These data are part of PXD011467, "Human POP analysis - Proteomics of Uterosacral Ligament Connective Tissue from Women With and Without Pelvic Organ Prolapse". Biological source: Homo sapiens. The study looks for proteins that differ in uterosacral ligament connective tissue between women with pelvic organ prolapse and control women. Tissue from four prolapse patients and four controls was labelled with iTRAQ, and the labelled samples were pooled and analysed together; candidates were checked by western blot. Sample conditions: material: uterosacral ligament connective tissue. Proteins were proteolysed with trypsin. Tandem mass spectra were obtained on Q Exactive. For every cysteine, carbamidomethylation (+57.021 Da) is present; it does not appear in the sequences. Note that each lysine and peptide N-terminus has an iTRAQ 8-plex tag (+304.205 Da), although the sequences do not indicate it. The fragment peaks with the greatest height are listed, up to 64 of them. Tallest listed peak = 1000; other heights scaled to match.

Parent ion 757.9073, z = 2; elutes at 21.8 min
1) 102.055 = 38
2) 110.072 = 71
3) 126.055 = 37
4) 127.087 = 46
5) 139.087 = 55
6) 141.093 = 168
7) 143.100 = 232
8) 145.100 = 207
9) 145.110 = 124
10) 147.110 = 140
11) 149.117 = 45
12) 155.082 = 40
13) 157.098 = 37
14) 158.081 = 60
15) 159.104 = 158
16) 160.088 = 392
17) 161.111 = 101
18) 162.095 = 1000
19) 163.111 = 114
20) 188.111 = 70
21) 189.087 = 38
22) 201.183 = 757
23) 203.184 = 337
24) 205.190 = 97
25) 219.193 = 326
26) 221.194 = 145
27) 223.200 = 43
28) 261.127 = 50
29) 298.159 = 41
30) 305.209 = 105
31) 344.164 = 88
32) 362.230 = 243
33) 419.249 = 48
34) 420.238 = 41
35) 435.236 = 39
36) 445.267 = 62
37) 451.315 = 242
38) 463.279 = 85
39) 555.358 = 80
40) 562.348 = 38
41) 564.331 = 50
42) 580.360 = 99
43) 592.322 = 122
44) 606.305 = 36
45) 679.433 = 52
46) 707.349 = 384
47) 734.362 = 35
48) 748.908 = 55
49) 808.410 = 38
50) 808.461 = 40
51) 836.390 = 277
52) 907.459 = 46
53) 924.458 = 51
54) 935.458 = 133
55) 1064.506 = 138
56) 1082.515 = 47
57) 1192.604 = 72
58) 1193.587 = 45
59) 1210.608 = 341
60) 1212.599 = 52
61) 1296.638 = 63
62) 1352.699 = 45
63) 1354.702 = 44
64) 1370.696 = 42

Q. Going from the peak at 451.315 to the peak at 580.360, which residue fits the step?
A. The peaks are 129.045 apart, matching glutamate (E) with residue mass 129.043.

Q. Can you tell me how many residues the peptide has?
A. Residues: 8.

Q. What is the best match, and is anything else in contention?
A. GTEDEVEK (confident)

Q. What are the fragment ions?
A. 102.055 -> E immonium | 305.209 -> whole tag | 362.230 -> b1 | 445.267 -> b2-H2O | 451.315 -> y1 | 463.279 -> b2 | 562.348 -> y2-H2O | 564.331 -> a3 | 580.360 -> y2 | 592.322 -> b3 | 679.433 -> y3 | 707.349 -> b4 | 748.908 -> precursor-H2O++ | 808.461 -> y4 | 836.390 -> b5 | 907.459 -> a6 | 935.458 -> b6 | 1064.506 -> b7

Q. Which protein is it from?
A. Tropomyosin beta chain (TPM2, P07951), residues 52 to 59.

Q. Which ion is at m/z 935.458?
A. Ion: b6. m/z: 935.458. Corresponds to the first 6 residues (GTEDEV), charge 1+.